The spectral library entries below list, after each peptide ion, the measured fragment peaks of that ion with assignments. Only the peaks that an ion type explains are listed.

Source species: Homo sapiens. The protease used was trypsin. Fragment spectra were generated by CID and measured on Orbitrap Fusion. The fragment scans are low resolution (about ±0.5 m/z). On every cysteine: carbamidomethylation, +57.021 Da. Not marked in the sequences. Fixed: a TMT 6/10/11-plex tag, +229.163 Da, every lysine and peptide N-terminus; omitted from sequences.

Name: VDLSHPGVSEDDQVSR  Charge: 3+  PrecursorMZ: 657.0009
391.52 7 b5 2+
444.43 10 b2
468.50 10 y8 2+ or b7 2+
489.48 9 y4
518.05 17 b8 2+ or y9 2+
529.50 8 a3
547.57 72 y15 3+
557.45 6 b3
595.06 100 y11 2+
604.38 11 y5
644.65 30 b4
683.64 9 b11 2+
719.35 10 y6
741.11 14 b12 2+
753.42 12 a5
763.61 21 y14 2+
781.38 53 b5
782.58 12 b5 13C
804.94 5 b13 2+
848.29 6 y7
935.40 28 y8 or b7
How sure: firm, 99%